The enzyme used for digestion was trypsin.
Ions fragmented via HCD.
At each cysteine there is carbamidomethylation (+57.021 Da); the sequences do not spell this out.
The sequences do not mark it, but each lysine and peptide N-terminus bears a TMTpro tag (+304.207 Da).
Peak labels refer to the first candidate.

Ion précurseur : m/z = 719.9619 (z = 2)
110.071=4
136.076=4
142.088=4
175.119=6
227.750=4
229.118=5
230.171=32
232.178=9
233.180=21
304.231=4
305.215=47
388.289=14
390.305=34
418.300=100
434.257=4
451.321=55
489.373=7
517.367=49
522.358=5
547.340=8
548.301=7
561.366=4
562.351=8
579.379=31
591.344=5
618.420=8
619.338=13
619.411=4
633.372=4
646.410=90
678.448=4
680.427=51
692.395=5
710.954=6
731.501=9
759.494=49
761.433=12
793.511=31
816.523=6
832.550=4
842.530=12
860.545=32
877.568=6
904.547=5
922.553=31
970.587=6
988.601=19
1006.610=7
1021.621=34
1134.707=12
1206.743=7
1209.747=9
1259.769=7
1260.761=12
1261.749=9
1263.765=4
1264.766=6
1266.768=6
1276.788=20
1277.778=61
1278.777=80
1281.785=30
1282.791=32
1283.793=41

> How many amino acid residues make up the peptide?
The peptide is 7 residues long.

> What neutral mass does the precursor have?
The expression (m/z − 1.00728) × 2 evaluates to 1437.909 Da.

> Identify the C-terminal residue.
K = lysine.

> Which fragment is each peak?
229.118  int. VE
305.215  intact tag
390.305  a1
418.300  b1
451.321  y1
489.373  a2
517.367  b2
561.366  y2-H2O
562.351  y2-NH3
579.379  y2
618.420  a3
646.410  b3
680.427  y3
710.954  parent-H2O(2+)
731.501  a4
759.494  b4
793.511  y4
832.550  a5
842.530  b5-H2O
860.545  b5
904.547  y5-H2O
922.553  y5
970.587  b6-H2O
988.601  b6
1021.621  y6

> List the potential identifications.
LVELTQK [99%]

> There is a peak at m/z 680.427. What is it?
It is y3 at m/z 680.427: the last 3 residues (TQK), charge 1+.

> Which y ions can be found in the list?
y1, y2, y3, y4, y5 and y6.